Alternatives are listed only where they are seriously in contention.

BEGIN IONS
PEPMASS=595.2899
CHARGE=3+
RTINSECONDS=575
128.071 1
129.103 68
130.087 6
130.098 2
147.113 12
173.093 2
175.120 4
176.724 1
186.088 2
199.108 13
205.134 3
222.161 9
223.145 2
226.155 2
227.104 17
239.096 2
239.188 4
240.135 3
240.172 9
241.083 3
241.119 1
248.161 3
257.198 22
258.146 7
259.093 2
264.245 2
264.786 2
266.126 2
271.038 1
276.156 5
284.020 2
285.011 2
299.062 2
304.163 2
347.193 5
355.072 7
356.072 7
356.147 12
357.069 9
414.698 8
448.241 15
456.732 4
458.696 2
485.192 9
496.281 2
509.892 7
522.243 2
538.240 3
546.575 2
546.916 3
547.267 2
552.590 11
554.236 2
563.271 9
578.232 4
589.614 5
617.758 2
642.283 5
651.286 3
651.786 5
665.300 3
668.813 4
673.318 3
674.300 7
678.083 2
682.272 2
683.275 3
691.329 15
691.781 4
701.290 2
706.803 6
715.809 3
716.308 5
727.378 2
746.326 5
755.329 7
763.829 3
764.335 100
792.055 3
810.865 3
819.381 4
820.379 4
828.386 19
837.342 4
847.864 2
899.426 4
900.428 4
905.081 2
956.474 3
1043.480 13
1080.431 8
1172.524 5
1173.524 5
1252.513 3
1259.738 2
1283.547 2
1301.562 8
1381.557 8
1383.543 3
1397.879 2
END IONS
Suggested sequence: KKPEEEGSAHQDTAEK (0.99)
Modifications: none; Formula: C73H118N22O30; Calculated mass: 1782.8384 Da; Precursor mass error: +5.3 ppm; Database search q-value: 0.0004; Protein match: Targeting protein for Xklp2 (TPX2, Q9ULW0); Position in protein: 167-182; Organism: Homo sapiens
Peak assignments: b2^2+ 129.103 | y1-NH3 130.087 | y1 147.113 | int TA 173.093 | int PE-CO 199.108 | int KP 226.155 | int PE 227.104 | b2-H2O 239.188 | b2-NH3 240.172 | int EE-H2O 241.083 | b2 257.198 | y2-H2O 258.146 | int EE 259.093 | int HQ 266.126 | y2 276.156 | y3 347.193 | int PEE 356.147 | y7^2+ 414.698 | y4 448.241 | int PEEE 485.192 | y14^3+ 509.892 | y10^2+ 522.243 | b10^2+ 547.267 | y15^3+ 552.590 | y5 563.271 | p-NH3^3+ 589.614 | y12-H2O^2+ 642.283 | y12^2+ 651.286 | b12^2+ 668.813 | y6-H2O 673.318 | y6-NH3 674.300 | y6 691.329 | y13-H2O^2+ 706.803 | y13^2+ 715.809 | y13^2+ M+1 716.308 | y14-H2O^2+ 755.329 | y14^2+ 764.335 | b15-NH3^2+ 810.865 | b15^2+ 819.381 | y7 828.386 | y8 899.426 | b9 956.474 | y10 1043.480 | y11 1172.524 | y11 M+1 1173.524 | y12-H2O 1283.547 | y12 1301.562

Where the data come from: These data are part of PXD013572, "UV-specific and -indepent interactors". Sample organism: Homo sapiens. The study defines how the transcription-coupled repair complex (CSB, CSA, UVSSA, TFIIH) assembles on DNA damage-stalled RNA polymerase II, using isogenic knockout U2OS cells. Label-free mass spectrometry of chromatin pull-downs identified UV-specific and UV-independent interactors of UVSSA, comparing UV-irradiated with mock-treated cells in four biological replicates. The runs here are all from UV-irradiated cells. The sample: strain: U2OS Flp-In/T-REx; material: cells, chromatin-enriched fraction; treatment: UV-C irradiation; dose: 20 J/m2; time: 1 h after UV; medium: DMEM with 10% fetal bovine serum. Cleavage enzyme: trypsin. Which instrument and fragmentation? Q Exactive and HCD.